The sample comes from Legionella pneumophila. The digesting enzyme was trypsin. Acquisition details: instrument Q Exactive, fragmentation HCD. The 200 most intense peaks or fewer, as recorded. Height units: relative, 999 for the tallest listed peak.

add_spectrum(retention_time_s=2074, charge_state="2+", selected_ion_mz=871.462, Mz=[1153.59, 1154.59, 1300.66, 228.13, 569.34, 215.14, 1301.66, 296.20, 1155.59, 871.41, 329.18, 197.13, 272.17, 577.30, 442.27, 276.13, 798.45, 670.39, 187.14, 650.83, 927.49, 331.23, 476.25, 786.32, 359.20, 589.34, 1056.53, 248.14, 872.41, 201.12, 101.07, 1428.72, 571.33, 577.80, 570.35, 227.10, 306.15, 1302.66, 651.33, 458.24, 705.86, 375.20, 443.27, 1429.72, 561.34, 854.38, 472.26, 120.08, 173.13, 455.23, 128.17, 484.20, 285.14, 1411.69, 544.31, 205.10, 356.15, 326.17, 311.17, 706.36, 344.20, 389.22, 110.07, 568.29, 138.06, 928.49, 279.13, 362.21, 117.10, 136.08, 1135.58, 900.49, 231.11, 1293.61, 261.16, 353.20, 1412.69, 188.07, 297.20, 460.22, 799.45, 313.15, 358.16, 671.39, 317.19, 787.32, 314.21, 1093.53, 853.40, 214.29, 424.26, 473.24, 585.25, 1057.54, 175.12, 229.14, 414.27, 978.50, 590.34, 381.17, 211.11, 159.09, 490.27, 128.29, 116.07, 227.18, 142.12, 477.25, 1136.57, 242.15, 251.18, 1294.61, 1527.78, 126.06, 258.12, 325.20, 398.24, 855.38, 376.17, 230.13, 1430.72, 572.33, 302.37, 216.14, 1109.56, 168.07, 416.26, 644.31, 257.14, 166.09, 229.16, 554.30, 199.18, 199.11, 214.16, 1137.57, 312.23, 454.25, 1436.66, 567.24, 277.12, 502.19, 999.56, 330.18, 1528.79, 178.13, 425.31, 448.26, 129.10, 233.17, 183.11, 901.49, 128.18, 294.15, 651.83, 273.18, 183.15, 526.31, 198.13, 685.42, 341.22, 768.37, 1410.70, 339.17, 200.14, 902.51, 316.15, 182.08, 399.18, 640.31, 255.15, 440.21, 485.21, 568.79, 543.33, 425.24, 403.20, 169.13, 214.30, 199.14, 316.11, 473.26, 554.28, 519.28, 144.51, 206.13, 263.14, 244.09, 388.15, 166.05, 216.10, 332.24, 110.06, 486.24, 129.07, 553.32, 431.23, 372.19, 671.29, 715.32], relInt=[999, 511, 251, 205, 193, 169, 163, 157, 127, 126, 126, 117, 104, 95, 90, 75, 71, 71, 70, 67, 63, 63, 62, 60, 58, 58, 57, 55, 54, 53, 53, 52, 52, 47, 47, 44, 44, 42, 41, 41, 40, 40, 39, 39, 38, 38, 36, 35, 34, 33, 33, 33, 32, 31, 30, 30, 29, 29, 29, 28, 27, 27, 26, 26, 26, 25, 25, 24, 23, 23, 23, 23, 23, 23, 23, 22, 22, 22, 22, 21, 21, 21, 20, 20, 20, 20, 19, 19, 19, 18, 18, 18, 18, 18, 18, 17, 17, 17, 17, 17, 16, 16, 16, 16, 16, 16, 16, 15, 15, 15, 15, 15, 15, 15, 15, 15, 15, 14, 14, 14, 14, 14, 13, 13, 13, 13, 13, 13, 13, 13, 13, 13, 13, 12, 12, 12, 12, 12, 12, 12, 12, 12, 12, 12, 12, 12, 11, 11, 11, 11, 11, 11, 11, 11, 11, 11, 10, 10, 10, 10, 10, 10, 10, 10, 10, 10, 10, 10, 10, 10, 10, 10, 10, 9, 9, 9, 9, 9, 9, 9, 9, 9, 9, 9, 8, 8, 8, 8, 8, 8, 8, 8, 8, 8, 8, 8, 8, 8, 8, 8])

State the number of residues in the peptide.
15 residues.

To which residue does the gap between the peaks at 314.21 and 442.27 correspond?
Between the peaks lies a gap of 128.06, matching glutamine (Q), for which the residue mass is 128.06.

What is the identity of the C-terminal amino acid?
That is arginine (R).

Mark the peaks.
175.12 [y1 +R]; 272.17 [y2 +P]; 359.20 [y3 +S]; 569.34 [y5 +PL]; 670.39 [y6 +T]; 798.45 [y7 +Q]; 927.49 [y8 +E]; 1056.53 [y9 +E]; 1153.59 [y10 +P]; 577.30 [y10 2+]; 1300.66 [y11 +F]; 650.83 [y11 2+]; 1428.72 [y12 +Q]; 1527.78 [y13 +V]; 215.14 [b2 +IT]; 314.21 [b3 +V]; 442.27 [b4 +Q]; 589.34 [b5 +F]; 255.15 [y2-NH3]; 1135.58 [y10-H2O]; 568.29 [y10-H2O 2+]; 1410.70 [y12-H2O]; 1411.69 [y12-NH3]; 705.86 [y12-H2O 2+]; 197.13 [b2-H2O]; 296.20 [b3-H2O]; 424.26 [b4-H2O]; 425.24 [b4-NH3]; 571.33 [b5-H2O]; 187.14 [a2]; 414.27 [a4]; 561.34 [a5]; 173.13 [internal TV-CO]; 183.11 [internal TV-H2O]; 199.11 [internal TP]; 200.14 [internal VQ-CO]; 201.12 [internal TV]; 227.10 [internal PE]; 228.13 [internal VQ]; 248.14 [internal QF-CO]; 276.13 [internal QF]; 311.17 [internal TVQ-H2O]; 329.18 [internal TVQ]; 356.15 [internal PEE]; 375.20 [internal VQF]; 472.26 [internal VQFP]; 476.25 [internal TVQF]; 484.20 [internal PEEQ]; 585.25 [internal PEEQT]; 101.07 [immonium Q]; 120.08 [immonium F]; 198.13 [b2-H2O 13C]; 216.14 [b2 13C]; 229.14 [internal VQ 13C]; 273.18 [y2 13C]; 297.20 [b3-H2O 13C]; 330.18 [internal TVQ 13C]; 443.27 [b4 13C]; 473.26 [internal VQFP 13C]; 477.25 [internal TVQF 13C]; 485.21 [internal PEEQ 13C]; 568.79 [y10-H2O 2+ 13C]; 570.35 [y5 13C]; 572.33 [b5-H2O 13C]; 577.80 [y10 2+ 13C]; 590.34 [b5 13C]; 651.33 [y11 2+ 13C]; 651.83 [y11 2+ 13C2]; 671.39 [y6 13C]; 706.36 [y12-H2O 2+ 13C]; 799.45 [y7 13C]; 928.49 [y8 13C]; 1057.54 [y9 13C]; 1154.59 [y10 13C]; 1155.59 [y10 13C2]; 1301.66 [y11 13C]; 1302.66 [y11 13C2]; 1412.69 [y12-NH3 13C]; 1429.72 [y12 13C]; 1430.72 [y12 13C2]; 1528.79 [y13 13C]

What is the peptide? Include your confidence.
ITVQFPEEQTPLSPR [99%]